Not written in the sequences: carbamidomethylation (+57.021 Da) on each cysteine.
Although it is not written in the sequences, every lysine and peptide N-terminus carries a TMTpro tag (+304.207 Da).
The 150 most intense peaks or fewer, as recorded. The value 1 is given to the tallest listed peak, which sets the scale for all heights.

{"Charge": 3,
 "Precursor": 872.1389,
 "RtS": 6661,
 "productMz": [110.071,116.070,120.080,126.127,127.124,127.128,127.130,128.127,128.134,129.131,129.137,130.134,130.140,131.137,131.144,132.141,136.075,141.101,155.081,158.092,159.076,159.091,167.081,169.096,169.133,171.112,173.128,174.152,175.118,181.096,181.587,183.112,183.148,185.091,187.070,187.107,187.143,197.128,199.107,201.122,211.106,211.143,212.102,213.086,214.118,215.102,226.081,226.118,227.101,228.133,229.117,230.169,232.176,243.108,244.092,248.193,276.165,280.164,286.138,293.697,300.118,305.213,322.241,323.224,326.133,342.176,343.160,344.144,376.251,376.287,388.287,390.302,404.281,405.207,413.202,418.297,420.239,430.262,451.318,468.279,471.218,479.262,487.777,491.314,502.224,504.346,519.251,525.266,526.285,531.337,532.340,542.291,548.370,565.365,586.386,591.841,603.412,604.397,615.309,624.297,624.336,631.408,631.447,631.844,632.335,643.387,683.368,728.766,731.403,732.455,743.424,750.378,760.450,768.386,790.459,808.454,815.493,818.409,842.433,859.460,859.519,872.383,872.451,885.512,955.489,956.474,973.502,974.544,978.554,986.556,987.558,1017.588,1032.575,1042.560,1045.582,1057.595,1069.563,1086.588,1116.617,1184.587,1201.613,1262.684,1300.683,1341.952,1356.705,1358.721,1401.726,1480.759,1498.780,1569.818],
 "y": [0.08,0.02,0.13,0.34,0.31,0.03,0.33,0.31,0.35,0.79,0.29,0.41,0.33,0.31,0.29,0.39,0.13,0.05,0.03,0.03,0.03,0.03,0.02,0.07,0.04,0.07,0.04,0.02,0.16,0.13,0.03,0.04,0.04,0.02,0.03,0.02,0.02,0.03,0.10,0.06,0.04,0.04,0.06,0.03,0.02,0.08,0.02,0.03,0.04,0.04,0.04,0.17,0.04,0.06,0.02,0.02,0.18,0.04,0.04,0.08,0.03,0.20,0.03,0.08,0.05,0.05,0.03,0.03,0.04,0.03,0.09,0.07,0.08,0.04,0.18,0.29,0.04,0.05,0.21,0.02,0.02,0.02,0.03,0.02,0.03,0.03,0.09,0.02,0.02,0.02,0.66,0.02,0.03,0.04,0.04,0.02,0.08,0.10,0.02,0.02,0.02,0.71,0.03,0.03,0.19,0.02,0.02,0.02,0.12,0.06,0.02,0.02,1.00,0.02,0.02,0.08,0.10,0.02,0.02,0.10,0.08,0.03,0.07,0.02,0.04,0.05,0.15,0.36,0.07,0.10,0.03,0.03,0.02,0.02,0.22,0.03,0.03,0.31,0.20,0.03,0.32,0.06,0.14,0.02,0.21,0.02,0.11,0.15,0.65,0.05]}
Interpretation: LNVEVDAAPTVDLNQVLNETR, 99%
PTMs: only the fixed ones; Molecular formula: C106[13C]7H189N29[15N]2O39; Theoretical neutral mass: 2613.3934 Da; Share of listed intensity explained: 80%; Bonds covered: 20 of 20; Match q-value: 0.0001
Peak annotations:
175.118: y1
276.165: y2
405.207: y3
519.251: y4
632.335: y5
731.403: y6
859.460: y7
973.502: y8
1086.588: y9
1201.613: y10
1300.683: y11
1401.726: y12
1498.780: y13
1569.818: y14
418.297: b1
532.340: b2
631.408: b3
760.450: b4
859.519: b5
974.544: b6
1045.582: b7
1116.617: b8
158.092: y1-NH3
502.224: y4-NH3
615.309: y5-NH3
842.433: y7-NH3
955.489: y8-H2O
956.474: y8-NH3
1069.563: y9-NH3
1184.587: y10-NH3
1480.759: y13-H2O
743.424: b4-NH3
390.302: a1
504.346: a2
603.412: a3
732.455: a4
1017.588: a7
141.101: internal AP-CO
159.076: internal DA-CO
169.096: internal AP
171.112: internal PT-CO
173.128: internal TV-CO
181.096: internal PT-H2O
183.112: internal TV-H2O
187.070: internal DA
187.107: internal VD-CO
199.107: internal PT
201.122: internal TV
211.106: internal VE-H2O
214.118: internal NV
215.102: internal VD
226.081: internal NE-H2O
228.133: internal LN
229.117: internal VE
243.108: internal NQ
244.092: internal NE
286.138: internal VDA
326.133: internal EVD-H2O
342.176: internal NQV
343.160: internal NVE
344.144: internal EVD
413.202: internal PTVD
471.218: internal DLNQ
526.285: internal PTVDL
305.213: cleaved tag
126.127: reporter
127.124: reporter
127.128: reporter
127.130: reporter
128.127: reporter
128.134: reporter
129.131: reporter
129.137: reporter
130.134: reporter
130.140: reporter
131.137: reporter
131.144: reporter
132.141: reporter

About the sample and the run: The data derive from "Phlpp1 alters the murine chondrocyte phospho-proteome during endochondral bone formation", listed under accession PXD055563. Species: Mus musculus. Experimental condition: material: chondrocytes; extract: total protein (unenriched); fraction: 11. Enzyme used for proteolysis: trypsin. The mass spectrometer used for acquisition was Orbitrap Fusion Lumos.